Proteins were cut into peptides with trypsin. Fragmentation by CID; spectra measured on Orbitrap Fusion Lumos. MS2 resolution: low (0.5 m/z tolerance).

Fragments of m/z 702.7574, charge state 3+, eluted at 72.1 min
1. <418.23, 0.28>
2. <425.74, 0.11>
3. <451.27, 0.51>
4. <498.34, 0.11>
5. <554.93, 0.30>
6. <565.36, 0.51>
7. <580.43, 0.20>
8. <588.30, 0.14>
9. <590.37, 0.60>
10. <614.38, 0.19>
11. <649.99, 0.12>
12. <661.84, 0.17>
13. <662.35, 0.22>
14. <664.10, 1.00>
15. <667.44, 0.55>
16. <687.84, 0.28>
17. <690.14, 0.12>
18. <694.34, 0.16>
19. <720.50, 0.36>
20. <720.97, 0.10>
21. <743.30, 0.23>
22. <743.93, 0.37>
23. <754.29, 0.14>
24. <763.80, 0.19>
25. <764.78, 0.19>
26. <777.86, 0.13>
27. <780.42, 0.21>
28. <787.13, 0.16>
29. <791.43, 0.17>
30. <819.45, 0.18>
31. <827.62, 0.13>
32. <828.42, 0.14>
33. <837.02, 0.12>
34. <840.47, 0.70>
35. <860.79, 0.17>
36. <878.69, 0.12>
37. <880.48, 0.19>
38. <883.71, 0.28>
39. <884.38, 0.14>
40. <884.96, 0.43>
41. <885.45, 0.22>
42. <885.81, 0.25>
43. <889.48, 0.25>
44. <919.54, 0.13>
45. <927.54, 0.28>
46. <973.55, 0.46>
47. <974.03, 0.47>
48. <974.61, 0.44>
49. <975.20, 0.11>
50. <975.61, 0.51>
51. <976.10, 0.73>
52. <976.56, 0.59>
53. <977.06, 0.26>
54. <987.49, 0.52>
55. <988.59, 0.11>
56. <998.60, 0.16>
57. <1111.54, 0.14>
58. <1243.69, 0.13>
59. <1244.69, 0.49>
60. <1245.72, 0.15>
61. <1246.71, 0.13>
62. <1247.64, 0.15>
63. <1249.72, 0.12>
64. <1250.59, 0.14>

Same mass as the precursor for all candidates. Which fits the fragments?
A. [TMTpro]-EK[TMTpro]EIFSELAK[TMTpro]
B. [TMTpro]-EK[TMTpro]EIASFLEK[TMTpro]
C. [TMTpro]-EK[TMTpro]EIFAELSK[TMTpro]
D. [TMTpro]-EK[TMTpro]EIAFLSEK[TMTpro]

(D)
b and y ions that find a matching peak: 8 for A, 12 for B, 9 for C and 15 for D.

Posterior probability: 99%
Fragment annotation: y1 = 451.27, y2 = 580.43, y3 = 667.44, y4 = 780.42, y5 = 927.54, y6 = 998.60, y7 = 1111.54, y9^2 = 837.02, b3^2 = 498.34, b4^2 = 554.93, b5^2 = 590.37, b6^2 = 664.10, b7^2 = 720.50